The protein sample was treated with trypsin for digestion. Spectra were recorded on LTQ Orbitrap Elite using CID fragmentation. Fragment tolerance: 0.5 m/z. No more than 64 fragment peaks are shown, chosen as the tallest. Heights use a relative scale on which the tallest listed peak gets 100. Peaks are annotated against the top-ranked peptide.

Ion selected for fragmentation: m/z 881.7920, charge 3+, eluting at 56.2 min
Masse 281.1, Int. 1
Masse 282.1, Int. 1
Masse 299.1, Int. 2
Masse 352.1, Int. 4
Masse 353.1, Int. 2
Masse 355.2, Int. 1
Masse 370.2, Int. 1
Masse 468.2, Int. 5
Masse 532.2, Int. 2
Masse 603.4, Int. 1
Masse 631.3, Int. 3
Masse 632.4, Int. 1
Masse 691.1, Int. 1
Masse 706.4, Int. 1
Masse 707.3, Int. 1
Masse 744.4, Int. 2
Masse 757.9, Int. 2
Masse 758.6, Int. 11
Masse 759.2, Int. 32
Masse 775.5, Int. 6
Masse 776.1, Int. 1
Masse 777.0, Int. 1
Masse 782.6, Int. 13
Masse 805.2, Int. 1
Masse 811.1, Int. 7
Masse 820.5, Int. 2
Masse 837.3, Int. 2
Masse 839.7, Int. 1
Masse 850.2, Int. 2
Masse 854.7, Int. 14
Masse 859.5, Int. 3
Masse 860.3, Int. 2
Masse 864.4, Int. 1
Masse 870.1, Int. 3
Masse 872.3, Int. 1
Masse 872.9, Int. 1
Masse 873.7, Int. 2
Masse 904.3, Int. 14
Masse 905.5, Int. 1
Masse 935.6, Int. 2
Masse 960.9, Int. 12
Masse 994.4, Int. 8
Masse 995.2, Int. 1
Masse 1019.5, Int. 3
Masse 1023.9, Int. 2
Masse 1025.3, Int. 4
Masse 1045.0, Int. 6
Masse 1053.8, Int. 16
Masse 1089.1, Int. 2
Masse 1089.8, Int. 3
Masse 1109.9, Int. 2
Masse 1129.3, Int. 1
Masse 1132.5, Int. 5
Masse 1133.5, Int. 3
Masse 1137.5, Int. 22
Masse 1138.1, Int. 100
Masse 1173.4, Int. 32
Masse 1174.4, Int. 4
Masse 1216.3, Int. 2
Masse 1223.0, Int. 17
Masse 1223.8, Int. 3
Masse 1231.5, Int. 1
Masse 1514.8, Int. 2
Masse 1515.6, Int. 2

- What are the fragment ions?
  352.1	b4-H2O
468.2	y8++
775.5	y14++
782.6	y23+++
811.1	y15++
837.3	b9
854.7	y16++ or b18++
904.3	y17++
960.9	y18++
1025.3	y19++
1053.8	y20++
1137.5	y22++
1173.4	y23++
1223.0	y24++

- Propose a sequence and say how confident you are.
  * QAVAPAGEIVSAPAFSPDGRELAYAR 99%

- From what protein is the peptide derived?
  Tol-Pal system protein TolB (tolB, A0A1E7YMV8), residues 233 to 258; the same sequence is also encoded elsewhere (other genes: 1).

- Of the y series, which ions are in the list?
  y8, y14, y15, y17, y18, y19, y20, y22, y23 and y24.